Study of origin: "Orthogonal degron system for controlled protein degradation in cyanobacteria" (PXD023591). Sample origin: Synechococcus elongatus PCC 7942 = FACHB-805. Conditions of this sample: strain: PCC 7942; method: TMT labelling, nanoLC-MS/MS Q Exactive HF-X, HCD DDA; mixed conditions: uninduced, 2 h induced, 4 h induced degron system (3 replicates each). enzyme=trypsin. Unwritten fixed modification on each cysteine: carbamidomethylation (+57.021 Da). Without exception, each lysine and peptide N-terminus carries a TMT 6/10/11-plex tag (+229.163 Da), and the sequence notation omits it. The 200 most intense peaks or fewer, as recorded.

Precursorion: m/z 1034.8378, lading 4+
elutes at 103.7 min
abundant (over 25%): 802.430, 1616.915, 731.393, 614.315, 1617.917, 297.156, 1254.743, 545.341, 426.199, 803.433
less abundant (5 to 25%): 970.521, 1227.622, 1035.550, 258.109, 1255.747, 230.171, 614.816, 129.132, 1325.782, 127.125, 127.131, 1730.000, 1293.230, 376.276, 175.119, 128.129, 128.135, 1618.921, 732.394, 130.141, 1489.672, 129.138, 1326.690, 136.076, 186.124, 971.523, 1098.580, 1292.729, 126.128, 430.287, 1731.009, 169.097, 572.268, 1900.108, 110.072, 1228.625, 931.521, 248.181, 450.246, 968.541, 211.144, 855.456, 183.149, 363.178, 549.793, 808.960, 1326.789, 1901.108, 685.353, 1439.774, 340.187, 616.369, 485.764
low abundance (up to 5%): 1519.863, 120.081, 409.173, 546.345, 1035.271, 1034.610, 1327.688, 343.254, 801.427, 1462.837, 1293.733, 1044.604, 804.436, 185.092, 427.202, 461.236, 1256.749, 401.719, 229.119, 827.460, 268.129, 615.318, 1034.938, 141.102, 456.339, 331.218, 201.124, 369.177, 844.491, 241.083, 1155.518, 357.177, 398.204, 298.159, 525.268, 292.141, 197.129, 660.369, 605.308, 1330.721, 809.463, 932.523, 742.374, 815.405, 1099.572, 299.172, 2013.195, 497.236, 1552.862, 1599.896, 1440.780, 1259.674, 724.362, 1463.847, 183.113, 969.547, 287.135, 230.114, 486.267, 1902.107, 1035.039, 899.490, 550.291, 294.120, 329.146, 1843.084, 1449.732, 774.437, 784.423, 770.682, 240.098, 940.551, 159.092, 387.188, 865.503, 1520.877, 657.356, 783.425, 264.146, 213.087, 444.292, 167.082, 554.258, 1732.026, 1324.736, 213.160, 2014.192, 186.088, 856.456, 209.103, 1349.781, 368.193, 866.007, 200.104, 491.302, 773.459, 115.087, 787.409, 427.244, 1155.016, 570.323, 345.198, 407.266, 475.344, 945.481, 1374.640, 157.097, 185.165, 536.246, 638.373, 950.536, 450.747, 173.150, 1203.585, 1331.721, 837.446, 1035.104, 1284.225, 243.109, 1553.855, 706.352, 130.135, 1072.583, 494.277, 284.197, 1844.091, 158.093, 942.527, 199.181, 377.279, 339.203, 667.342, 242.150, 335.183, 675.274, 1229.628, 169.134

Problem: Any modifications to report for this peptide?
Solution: No modifications to list.

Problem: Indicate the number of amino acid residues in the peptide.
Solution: Peptide length = 38 residues.

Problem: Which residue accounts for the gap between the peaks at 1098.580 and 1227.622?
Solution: Spacing 129.042 -> glutamate (E), residue mass 129.043.

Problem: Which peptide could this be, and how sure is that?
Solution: TVWDAPAQEVILPSTTGQLGILPGHAPLLSALDTGVLR, very strong

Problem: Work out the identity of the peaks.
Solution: y1 175.119, y4 444.292, y5 545.341, y6 660.369, y7 773.459, y8 844.491, y9 931.521, y10 1044.604, y12 1254.743, y13 1325.782, y14 1462.837, y15 1519.863, y16 1616.915, y16^2 808.960, y17 1730.000, y17^2 865.503, y18 1843.084, y19 1900.108, y20 2013.195, y26^2 1292.729, b1 331.218, b2 430.287, b3 616.369, b4 731.393, b5 802.430, b6 899.490, b7 970.521, b8 1098.580, b9 1227.622, b10 1326.690, b11 1439.774, b12 1552.862, y1-NH3 158.093, y8-NH3 827.460, y16-NH3 1599.896, y26-NH3^2 1284.225, b5-H2O 784.423, a5 774.437, a7 942.527, int(AP-CO) 141.102, int(GV) 157.097, int(PS-H2O) 167.082, int(AP) 169.097, int(LS-H2O) 183.113, int(LP-CO) 183.149, int(PS) 185.092, int(VI-CO) 185.165, int(GQ) 186.088, int(AQ) 200.104, int(LS) 201.124, int(HA) 209.103, int(LP) 211.144, int(VI) 213.160, int(EV) 229.119, int(QE-CO) 230.114, int(QE-H2O) 240.098, int(QL) 242.150, int(QE) 258.109, int(LGI) 284.197, int(TGQ) 287.135, int(PGH) 292.141, int(PAQ) 297.156, int(GQL) 299.172, int(AQE) 329.146, int(QEV) 357.177, int(PGHA) 363.178, int(APAQ) 368.193, int(PSTT) 387.188, int(PAQE) 426.199, int(PAQEV) 525.268, int(PSTTGQ) 572.268, immonium H 110.072, immonium W 159.092, tag ion 230.171, reporter ion 126.128, reporter ion 127.125, reporter ion 127.131, reporter ion 128.129, reporter ion 128.135, reporter ion 129.132, reporter ion 129.138, reporter ion 130.135, reporter ion 130.141, int(PAQ) 13C 298.159, int(PAQE) 13C 427.202, y5 13C 546.345, b4 13C 732.394, b5 13C 803.433, b5 13C2 804.436, y16^2 13C 809.463, y17^2 13C 866.007, y9 13C 932.523, b7 13C 971.523, b9 13C 1228.625, b9 13C2 1229.628, y12 13C 1255.747, y12 13C2 1256.749, y26^2 13C 1293.230, y26^2 13C2 1293.733, y13 13C 1326.789, b10 13C 1327.688, b11 13C 1440.780, y14 13C 1463.847, y15 13C 1520.877, b12 13C 1553.855, y16 13C 1617.917, y16 13C2 1618.921, y17 13C 1731.009, y17 13C2 1732.026, y18 13C 1844.091, y19 13C 1901.108, y19 13C2 1902.107, y20 13C 2014.192

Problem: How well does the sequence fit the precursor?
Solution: Computed m/z 1034.8294, giving +8.1 ppm error.

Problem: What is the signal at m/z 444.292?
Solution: The peak at m/z 444.292 is the ion y4, which here means the last 4 residues (GVLR), charge 1+.

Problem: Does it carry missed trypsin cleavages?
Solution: None.